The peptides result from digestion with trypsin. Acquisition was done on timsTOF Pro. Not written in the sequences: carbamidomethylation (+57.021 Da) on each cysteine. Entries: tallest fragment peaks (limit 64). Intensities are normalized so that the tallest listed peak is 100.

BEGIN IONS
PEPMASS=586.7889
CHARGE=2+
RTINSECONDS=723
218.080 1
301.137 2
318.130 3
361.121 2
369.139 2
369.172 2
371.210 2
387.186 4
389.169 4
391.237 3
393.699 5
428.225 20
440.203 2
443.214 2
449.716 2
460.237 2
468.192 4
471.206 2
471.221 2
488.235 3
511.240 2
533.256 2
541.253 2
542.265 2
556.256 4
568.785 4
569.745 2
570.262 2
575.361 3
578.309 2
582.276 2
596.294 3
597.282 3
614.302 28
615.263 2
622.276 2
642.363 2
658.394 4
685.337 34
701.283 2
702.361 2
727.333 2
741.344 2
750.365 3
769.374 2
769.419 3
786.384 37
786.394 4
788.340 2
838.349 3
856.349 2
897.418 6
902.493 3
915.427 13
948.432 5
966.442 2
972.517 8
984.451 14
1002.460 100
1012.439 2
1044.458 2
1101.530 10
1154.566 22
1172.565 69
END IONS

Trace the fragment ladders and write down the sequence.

A precursor at m/z 586.7889 with charge 2+ means a neutral mass of 1171.563 Da.

In the y series, reading runs from the C-terminus and begins at water plus a proton (19.018):
y? 428.225: +409.207 = a gap, left open
y? 614.302: +186.077 = W
y? 685.337: +71.035 = A
y? 786.394: +101.057 = T
y? 915.427: +129.033 = E
y? 1002.460: +87.033 = S
y? 1101.530: +99.070 = V
Intact peptide (MH+) less the final y ion: 71.04 = A

From the N-terminus, the b series, with one proton (1.007) as its origin:
b? 387.186: +386.179 = a gap, left open
b? 488.235: +101.049 = T

These singly charged ions give only part of the sequence: AVSETAW<409.207>.

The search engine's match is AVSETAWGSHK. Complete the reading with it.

- GSHK: calculated 409.207, observed 409.207
Whole peptide: calculated 1171.562 Da, measured 1171.563.

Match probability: 99%
Marked peaks: SET internal 318.130 | b4-H2O 369.172 | b4 387.186 | y7^2+ 393.699 | y4 428.225 | a5 460.237 | b5 488.235 | b6-H2O 541.253 | y10-H2O^2+ 542.265 | y5-H2O 596.294 | y5-NH3 597.282 | y5 614.302 | y6 685.337 | b7-H2O 727.333 | y7 786.394 | y8-H2O 897.418 | y8 915.427 | y9-H2O 984.451 | y9 1002.460 | y10 1101.530 | precursor 1172.565